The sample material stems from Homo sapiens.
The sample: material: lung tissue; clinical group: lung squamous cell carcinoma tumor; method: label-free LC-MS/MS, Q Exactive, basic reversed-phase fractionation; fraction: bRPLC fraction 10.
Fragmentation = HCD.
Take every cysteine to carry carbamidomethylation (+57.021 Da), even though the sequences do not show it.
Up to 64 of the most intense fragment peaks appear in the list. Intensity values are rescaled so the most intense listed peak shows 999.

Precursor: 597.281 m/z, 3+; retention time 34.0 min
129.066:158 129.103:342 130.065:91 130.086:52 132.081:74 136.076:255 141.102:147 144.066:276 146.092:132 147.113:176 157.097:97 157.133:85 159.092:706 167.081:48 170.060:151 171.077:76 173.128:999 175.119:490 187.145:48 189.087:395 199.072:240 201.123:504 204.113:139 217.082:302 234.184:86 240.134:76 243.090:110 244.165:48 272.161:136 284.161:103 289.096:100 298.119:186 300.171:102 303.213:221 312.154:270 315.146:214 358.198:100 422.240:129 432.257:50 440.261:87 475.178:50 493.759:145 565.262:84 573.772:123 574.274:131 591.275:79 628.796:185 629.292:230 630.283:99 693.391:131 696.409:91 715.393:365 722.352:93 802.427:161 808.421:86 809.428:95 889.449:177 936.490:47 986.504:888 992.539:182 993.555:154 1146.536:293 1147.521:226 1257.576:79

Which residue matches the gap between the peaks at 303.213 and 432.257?
They sit 129.044 apart, and that matches glutamate (E) (residue mass 129.043).

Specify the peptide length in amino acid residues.
Its length is 14 residues.

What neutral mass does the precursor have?
The neutral mass is 1788.821 Da, from (m/z − 1.00728) × 3.

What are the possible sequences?
DTLWQCPSSPWEKR, 0.99

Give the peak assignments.
mz,ion
159.09,immonium W
175.12,y1
189.09,a2
199.07,b2-H2O
217.08,b2
289.10,int QC
300.17,int LW
303.21,y2
312.15,b3-H2O
315.15,int WQ
358.20,y5^2
432.26,y3
475.18,int WQC
493.76,y8^2
565.26,y9-NH3^2
573.77,y9^2
574.27,y9^2 iso1
591.28,prec-H2O^3
628.80,y10-H2O^2
629.29,y10-NH3^2
715.39,y5
802.43,y6
889.45,y7
986.50,y8
1146.54,y9
1257.58,y10-NH3

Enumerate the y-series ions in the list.
y1, y2, y3, y5, y6, y7, y8 and y9.

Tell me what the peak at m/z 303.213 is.
The peak at m/z 303.213 is the ion y2, which here means the last 2 residues (KR), charge 1+.

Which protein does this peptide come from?
Scavenger receptor cysteine-rich type 1 protein M130 (CD163, Q86VB7), residues 900 to 913.

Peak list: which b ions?
b2.